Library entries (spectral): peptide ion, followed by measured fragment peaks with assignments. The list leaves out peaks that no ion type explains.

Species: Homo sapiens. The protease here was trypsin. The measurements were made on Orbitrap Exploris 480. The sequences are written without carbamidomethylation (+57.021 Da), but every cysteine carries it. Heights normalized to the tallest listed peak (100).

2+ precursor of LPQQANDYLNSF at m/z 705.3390
120.081	47	immonium F
136.076	89	immonium Y
166.086	53	y1
228.134	16	int(LN)
235.109	18	y2-H2O
253.119	55	y2
349.148	27	y3-H2O
354.178	28	int(PQQ)
425.214	19	int(PQQA)
467.261	13	b4
538.293	17	b5
654.284	25	int(PQQAND)
767.368	100	b7
930.430	56	b8
1043.512	16	b9
How sure: 99%